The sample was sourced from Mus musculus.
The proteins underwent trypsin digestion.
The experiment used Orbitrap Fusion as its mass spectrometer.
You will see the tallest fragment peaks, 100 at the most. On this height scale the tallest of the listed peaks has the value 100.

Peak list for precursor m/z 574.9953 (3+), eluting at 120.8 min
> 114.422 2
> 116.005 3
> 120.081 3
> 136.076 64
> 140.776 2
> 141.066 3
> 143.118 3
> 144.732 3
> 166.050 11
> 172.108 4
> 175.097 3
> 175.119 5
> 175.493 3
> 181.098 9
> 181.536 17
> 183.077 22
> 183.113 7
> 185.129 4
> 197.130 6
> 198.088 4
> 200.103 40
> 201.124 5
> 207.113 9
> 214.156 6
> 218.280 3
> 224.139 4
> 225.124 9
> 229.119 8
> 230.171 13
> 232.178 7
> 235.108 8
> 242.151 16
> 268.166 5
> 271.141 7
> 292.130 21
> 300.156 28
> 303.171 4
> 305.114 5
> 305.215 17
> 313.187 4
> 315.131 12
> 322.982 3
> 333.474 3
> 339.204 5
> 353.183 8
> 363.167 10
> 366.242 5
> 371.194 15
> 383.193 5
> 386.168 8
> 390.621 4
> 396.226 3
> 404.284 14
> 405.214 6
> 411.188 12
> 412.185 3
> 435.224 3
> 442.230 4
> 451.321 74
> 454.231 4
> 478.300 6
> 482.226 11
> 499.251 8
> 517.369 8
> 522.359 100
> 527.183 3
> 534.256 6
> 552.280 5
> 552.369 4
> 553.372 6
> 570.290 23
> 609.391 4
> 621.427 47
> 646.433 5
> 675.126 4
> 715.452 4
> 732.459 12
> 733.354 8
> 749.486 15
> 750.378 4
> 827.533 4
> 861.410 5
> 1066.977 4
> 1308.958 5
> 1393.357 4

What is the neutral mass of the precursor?
That works out to 1721.964 Da: (m/z − 1.00728) × 3.

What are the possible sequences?
* AQADLAYQLQVAK[TMTpro] (99%)

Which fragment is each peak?
136.076 is imm Y | 172.108 is a2 | 183.077 is b2-NH3 | 185.129 is internal LA | 200.103 is b2 | 201.124 is internal DL-CO | 207.113 is internal AY-CO | 214.156 is internal QL-CO | 229.119 is internal DL | 235.108 is internal AY | 242.151 is internal QL | 271.141 is b3 | 292.130 is internal YQ | 300.156 is internal ADL | 305.215 is tag ion | 315.131 is internal QAD | 363.167 is internal AYQ | 371.194 is internal ADLA | 386.168 is b4 | 405.214 is internal YQL | 451.321 is y1 | 482.226 is b5-NH3 | 499.251 is b5 | 522.359 is y2 | 552.280 is b6-H2O | 570.290 is b6 | 621.427 is y3 | 732.459 is y4-NH3 | 733.354 is b7 | 749.486 is y4 | 861.410 is b8

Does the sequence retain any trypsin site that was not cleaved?
There are none.

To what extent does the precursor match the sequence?
The deviation from the calculated m/z of 574.9952 is +0.2 ppm.

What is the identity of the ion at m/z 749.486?
At m/z 749.486: y4, corresponding to the last 4 residues (QVAK), charge 1+.

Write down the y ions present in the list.
y1, y2, y3 and y4.